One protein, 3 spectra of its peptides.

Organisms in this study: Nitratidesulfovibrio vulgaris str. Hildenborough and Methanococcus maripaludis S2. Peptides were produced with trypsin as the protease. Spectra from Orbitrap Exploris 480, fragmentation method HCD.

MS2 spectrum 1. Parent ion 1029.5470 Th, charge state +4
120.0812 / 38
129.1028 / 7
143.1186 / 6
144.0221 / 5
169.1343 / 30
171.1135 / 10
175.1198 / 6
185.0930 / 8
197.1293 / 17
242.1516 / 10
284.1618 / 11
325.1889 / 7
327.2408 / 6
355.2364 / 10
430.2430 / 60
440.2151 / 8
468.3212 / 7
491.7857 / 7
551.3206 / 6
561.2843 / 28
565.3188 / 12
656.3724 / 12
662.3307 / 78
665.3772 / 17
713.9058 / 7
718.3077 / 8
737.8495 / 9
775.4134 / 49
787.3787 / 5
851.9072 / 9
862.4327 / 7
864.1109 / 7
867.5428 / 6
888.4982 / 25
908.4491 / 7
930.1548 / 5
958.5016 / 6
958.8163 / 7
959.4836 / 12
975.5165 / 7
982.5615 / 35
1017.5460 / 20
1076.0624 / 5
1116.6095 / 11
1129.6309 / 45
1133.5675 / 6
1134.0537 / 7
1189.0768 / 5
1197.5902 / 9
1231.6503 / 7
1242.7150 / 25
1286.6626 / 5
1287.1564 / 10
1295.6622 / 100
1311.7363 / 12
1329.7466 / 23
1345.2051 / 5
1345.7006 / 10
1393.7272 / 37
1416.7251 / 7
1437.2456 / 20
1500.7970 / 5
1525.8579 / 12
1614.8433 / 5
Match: VAAILKGDVDFISPVPVQDYDQLSKNADVELITMPSAR - almost certain
Labelled peaks: {"1295.66": "y23^2", "662.33": "y6", "430.24": "y4", "775.41": "y7", "1129.63": "b11", "120.08": "F immonium", "1393.73": "y25^2", "982.56": "b10", "169.13": "PV-CO internal", "561.28": "y5", "888.50": "y8", "1242.72": "b12", "1329.75": "b13", "1437.25": "y26^2", "1017.55": "y9", "197.13": "PV internal", "665.38": "b13^2", "1311.74": "b13-H2O", "1525.86": "b15", "656.37": "b13-H2O^2", "565.32": "b11^2", "284.16": "SPV internal", "1116.61": "y10", "171.11": "b2", "242.15": "b3", "1345.70": "y24^2 isotope", "355.24": "b4", "1287.16": "y23-NH3^2", "1197.59": "y21^2", "185.09": "SP internal", "440.22": "PVQD internal", "718.31": "PVQDYD internal", "491.79": "b10^2", "713.91": "b14^2", "1231.65": "y11", "325.19": "PVQ internal", "468.32": "b5", "1416.73": "y13", "864.11": "y23^3", "1133.57": "y20^2", "143.12": "a2", "867.54": "b9", "958.50": "y26^3", "175.12": "y1", "327.24": "a4", "1076.06": "y19^2", "1189.08": "y21-NH3^2", "1345.21": "y24^2", "1614.84": "y15-NH3", "1286.66": "y23-H2O^2"}

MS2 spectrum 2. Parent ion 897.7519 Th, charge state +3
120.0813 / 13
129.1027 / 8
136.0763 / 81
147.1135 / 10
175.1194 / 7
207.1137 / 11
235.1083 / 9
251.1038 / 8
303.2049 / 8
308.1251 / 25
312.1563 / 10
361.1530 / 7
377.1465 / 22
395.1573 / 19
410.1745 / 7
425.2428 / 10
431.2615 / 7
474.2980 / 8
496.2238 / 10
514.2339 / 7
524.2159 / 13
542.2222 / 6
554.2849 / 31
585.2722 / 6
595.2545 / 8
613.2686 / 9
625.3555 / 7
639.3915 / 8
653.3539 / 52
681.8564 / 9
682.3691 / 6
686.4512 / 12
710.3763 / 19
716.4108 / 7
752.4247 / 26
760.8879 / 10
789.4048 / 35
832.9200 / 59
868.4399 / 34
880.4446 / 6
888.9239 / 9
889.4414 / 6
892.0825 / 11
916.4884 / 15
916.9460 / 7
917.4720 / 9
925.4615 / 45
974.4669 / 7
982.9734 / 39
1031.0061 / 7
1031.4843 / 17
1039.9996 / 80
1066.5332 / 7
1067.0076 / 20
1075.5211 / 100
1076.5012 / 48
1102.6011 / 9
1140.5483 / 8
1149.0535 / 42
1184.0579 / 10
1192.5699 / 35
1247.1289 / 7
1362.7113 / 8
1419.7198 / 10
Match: SGYSFANDNASGTGPYSVAEREQGVK - almost certain
Labelled peaks: {"1075.52": "y21^2", "136.08": "Y immonium", "1040.00": "y20^2", "832.92": "y16^2", "925.46": "y18^2", "1149.05": "y22^2", "982.97": "y19^2", "1192.57": "y23^2", "789.40": "y15^2", "868.44": "y17^2", "308.13": "b3", "377.15": "b4-H2O", "1067.01": "y21-NH3^2", "395.16": "b4", "710.38": "y13^2", "1031.48": "y20-NH3^2", "916.49": "y8", "524.22": "b5-H2O", "120.08": "F immonium", "892.08": "p-NH3^3", "207.11": "SF-CO internal", "760.89": "y14^2", "147.11": "y1", "1419.72": "y13", "1184.06": "y23-NH3^2", "235.11": "SF internal", "1102.60": "y10", "681.86": "y12^2", "613.27": "b6", "1140.55": "y22-NH3^2", "595.25": "b6-H2O", "303.20": "y3", "1362.71": "y12", "251.10": "YS internal", "129.10": "y1-H2O", "716.41": "y6", "916.95": "y18-NH3^2", "514.23": "a5", "1031.01": "y20-H2O^2", "974.47": "y19-NH3^2", "431.26": "y4", "542.22": "b5", "585.27": "a6"}

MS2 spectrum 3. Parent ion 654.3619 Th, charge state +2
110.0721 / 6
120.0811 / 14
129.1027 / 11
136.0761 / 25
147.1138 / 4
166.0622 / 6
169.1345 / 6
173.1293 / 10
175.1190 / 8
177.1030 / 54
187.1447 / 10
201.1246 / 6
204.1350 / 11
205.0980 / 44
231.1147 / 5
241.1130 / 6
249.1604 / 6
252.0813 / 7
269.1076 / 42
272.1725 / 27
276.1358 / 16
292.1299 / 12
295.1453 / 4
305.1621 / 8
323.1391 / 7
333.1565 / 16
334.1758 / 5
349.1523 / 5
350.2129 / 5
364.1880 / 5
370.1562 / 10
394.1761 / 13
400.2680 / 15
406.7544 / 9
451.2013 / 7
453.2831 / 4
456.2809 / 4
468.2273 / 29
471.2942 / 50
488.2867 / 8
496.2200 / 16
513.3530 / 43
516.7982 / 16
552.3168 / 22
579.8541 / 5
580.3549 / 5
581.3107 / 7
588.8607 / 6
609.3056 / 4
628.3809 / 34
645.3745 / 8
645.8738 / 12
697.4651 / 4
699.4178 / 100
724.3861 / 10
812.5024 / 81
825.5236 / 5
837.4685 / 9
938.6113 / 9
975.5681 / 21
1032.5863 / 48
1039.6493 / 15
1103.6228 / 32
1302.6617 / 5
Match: GFAGYIADLKPR - almost certain
Labelled peaks: {"699.42": "y6", "812.50": "y7", "177.10": "a2", "1032.59": "y9", "205.10": "b2", "513.35": "y4", "628.38": "y5", "1103.62": "y10", "468.23": "a5", "272.17": "y2", "136.08": "Y immonium", "552.32": "y10^2", "975.57": "y8", "333.16": "b4", "516.80": "y9^2", "276.14": "b3", "496.22": "b5", "400.27": "y3", "120.08": "F immonium", "292.13": "AGY internal", "406.75": "y7^2", "488.29": "y8^2", "175.12": "y1", "305.16": "a4", "581.31": "a6", "350.21": "y6^2", "334.18": "GYI internal", "609.31": "b6"}
Likely also present: MHTLQLLPGIGK, charge 2, m/z 654.38; its peaks: y1 147.11, y2 204.14, b2 269.11, b3 370.16, y5 471.29, y7 697.47, b6 724.39, y8 825.52, b7 837.47, y9 938.61, y10 1039.65

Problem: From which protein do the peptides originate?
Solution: Oligopeptide/dipeptide ABC transporter, periplasmic oligopeptide/dipeptide-binding protein (DVU_0169, Q72FP4, Nitratidesulfovibrio vulgaris).

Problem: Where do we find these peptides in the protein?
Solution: SGYSFANDNASGTGPYSVAEREQGVK (181-206), VAAILKGDVDFISPVPVQDYDQLSKNADVELITMPSAR (237-274), GFAGYIADLKPR (325-336).

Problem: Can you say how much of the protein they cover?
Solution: Coverage = 76/520 residues = 15%.